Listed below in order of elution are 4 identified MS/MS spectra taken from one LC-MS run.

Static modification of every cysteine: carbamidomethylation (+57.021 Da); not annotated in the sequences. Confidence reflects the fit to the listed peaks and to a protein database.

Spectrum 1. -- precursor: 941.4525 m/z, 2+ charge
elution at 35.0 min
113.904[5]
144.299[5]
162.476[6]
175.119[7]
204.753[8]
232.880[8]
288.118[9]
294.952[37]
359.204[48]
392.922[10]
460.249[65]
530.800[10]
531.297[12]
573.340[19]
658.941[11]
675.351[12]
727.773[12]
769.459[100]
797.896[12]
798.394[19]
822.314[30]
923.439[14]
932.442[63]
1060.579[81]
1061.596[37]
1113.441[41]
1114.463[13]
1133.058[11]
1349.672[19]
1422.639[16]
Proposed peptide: ASESSASSDGPHPVITPSR
Chance of being right: 90%
Assigned peaks: y1 175.119, b3 288.118, y3 359.204, y4 460.249, y10++ 530.800, y10++ iso1 531.297, y5 573.340, y13++ 675.351, y7 769.459, y16++ 797.896, y16++ iso1 798.394, b9 822.314, p-H2O++ 932.442, y10 1060.579, b12 1113.441, y13 1349.672, b15 1422.639

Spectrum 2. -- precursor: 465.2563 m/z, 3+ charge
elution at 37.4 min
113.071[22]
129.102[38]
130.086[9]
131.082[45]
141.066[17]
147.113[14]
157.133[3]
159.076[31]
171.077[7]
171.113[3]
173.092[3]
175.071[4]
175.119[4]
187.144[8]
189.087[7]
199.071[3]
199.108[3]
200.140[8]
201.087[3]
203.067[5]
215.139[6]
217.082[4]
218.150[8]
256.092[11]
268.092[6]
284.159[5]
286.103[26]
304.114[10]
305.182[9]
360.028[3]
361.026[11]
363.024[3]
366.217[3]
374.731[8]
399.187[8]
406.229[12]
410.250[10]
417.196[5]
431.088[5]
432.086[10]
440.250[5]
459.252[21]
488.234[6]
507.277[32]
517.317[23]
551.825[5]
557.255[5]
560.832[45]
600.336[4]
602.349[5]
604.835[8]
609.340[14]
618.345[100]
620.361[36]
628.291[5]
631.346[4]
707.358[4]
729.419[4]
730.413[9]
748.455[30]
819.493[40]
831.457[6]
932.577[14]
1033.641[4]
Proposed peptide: GTN(deam)STLAKITTSAK
Chance of being right: 99%
Assigned peaks: y1-H2O 129.102, y1-NH3 130.086, a2 131.082, b2-H2O 141.066, y1 147.113, b2 159.076, int ST-H2O 171.077, int N(deam)S-CO 175.071, int TL-CO 187.144, int ST 189.087, int TN(deam)-H2O 199.071, y2-H2O 200.140, int N(deam)S 203.067, int TL 215.139, int TN(deam) 217.082, y2 218.150, b3-H2O 256.092, int TN(deam)S-H2O 286.103, int TN(deam)S 304.114, y3 305.182, y7-NH3++ 366.217, y7++ 374.731, y4 406.229, y8++ 410.250, int N(deam)STL 417.196, p-H2O+++ 459.252, y5 507.277, y10++ 517.317, y11-H2O++ 551.825, b6-H2O 557.255, y11++ 560.832, y6-H2O 602.349, y12-H2O++ 609.340, y12++ 618.345, y6 620.361, b7-H2O 628.291, y7 748.455, y8 819.493, y9 932.577

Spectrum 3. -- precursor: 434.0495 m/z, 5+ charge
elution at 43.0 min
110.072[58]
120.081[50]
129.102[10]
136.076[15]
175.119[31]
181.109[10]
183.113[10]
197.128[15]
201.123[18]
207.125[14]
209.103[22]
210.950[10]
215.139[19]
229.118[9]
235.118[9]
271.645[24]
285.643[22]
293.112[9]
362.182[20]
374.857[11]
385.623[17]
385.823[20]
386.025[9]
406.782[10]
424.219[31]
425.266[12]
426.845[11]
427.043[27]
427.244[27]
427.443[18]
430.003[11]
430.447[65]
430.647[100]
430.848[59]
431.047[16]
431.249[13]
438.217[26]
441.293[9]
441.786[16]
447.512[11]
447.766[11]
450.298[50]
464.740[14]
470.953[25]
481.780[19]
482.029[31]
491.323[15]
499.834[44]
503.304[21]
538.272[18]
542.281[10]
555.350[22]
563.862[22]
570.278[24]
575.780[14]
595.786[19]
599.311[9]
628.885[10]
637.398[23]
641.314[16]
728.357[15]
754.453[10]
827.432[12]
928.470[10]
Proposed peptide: ELHAHAPHFQVSLLRVRR
Chance of being right: 90%
Assigned peaks: imm. H 110.072, imm. F 120.081, y1 175.119, int HA-CO 181.109, int SL-H2O 183.113, int SL 201.123, int PH-CO 207.125, int HA 209.103, a2 215.139, int PH 235.118, b5-H2O++ 285.643, b3-H2O 362.182, y16^5 385.623, y16^5 iso1 385.823, y16^5 iso2 386.025, y6++ 406.782, y10+++ 425.266, p-H2O^5 430.447, p-NH3^5 430.647, p-NH3^5 iso1 430.848, p-NH3^5 iso2 431.047, p-NH3^5 iso3 431.249, b8-H2O++ 438.217, y7-H2O++ 441.293, y7-NH3++ 441.786, y7++ 450.298, y11+++ 470.953, y8-NH3++ 491.323, y8++ 499.834, y12+++ 503.304, y9-NH3++ 555.350, y9++ 563.862, b5-H2O 570.278, b10-H2O++ 575.780, y10-NH3++ 628.885, y10++ 637.398, b6-H2O 641.314, y12++ 754.453

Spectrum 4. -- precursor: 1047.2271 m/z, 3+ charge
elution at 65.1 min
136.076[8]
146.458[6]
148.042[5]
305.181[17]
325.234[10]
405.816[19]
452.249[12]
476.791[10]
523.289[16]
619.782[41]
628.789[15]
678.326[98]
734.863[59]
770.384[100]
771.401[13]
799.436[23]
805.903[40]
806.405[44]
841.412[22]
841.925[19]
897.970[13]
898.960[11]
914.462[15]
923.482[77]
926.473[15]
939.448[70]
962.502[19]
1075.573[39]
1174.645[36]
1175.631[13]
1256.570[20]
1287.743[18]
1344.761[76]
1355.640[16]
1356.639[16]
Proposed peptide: (ac)-GTWNGPWVSTEVLAAAIGLVIYYLAFSAK
Chance of being right: 90%
Assigned peaks: imm. Y 136.076, y3 305.181, y4 452.249, y5 523.289, y7 799.436, y8 962.502, y9 1075.573, y10 1174.645, y11 1287.743, y12 1344.761, b12 1356.639

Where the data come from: Source organism: Homo sapiens. The protease used was trypsin. Precursor fragmentation: HCD.